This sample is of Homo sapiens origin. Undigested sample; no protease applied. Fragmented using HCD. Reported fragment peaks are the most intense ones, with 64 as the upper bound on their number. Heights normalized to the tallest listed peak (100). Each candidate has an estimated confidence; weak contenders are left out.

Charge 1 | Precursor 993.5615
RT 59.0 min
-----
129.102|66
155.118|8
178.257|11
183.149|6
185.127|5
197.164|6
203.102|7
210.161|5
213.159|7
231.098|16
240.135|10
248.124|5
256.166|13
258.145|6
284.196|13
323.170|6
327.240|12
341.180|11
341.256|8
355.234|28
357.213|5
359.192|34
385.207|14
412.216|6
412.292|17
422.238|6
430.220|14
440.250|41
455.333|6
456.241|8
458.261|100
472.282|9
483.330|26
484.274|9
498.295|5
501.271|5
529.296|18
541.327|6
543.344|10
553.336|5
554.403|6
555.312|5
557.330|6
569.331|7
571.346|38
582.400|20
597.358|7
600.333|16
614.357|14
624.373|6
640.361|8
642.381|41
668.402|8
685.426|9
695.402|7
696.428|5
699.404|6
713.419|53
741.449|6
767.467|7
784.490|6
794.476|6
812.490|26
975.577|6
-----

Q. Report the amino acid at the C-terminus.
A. Residue: tyrosine (Y).

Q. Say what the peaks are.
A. 231.10 [b_2+]; 359.19 [b_3+]; 458.26 [b_4+]; 571.35 [b_5+]; 642.38 [b_6+]; 713.42 [b_7+]; 812.49 [b_8+]; 440.25 [b_4-H2O+]; 553.34 [b_5-H2O+]; 624.37 [b_6-H2O+]; 695.40 [b_7-H2O+]; 794.48 [b_8-H2O+]; 203.10 [a_2+]; 685.43 [a_7+]; 784.49 [a_8+]; 185.13 [internal-LA]; 213.16 [internal-VL]; 240.14 [internal-EK-H2O]; 256.17 [internal-LAA]; 258.15 [internal-EK]; 284.20 [internal-VLA]; 341.26 [internal-KVL]; 355.23 [internal-VLAA]; 357.21 [internal-EKV]; 412.29 [internal-KVLA]

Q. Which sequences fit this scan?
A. TEKVLAAVY 0.99

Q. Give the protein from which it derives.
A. Fructose-bisphosphate aldolase C (ALDOC, P09972), residues 206 to 214 (shared; other genes: 2).

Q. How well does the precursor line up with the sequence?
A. The error is 0.0 ppm, given a calculated m/z of 993.5615.

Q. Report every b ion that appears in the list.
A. b2, b3, b4, b5, b6, b7 and b8.